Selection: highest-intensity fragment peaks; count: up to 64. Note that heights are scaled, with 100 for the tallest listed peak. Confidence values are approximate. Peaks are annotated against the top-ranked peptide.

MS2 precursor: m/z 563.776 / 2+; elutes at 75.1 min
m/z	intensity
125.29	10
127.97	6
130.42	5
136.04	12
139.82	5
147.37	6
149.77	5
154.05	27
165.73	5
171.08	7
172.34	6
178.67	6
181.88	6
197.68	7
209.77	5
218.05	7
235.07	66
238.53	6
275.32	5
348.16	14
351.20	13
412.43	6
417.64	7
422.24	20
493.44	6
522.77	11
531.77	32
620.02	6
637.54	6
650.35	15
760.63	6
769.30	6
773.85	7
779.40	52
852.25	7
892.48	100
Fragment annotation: {"351.20": "y3 +GFK", "422.24": "y4 +A", "650.35": "y5 +K[+100.0160]", "779.40": "y6 +E", "892.48": "y7 +I", "235.07": "b2 +SM[+15.9949]", "348.16": "b3 +I", "171.08": "b2-CH4SO", "531.77": "precursor-CH4SO^2"}
Plausible peptides:
#1 SM[+15.9949]IEK[+100.0160]AGFK: firm
Calculated mass: 1125.5376 Da
Bond coverage: 5 of 8
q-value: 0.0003
Source protein: 2-methoxy-6-polyprenyl-1,4-benzoquinol methylase, mitochondrial (COQ5, P49017)
Precursor neutral mass: 1125.537 Da
Order not shown by the fragments: S1-M2, G7-K9

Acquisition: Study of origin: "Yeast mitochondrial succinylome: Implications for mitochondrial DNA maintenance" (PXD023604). Taxon: Saccharomyces cerevisiae. Conditions of this sample: material: mitochondria (mitoplasts); genotype: wild type; extract: anti-succinyllysine enrichment. Digestion protease: trypsin. How were the spectra acquired? On LTQ Orbitrap Elite, using HCD.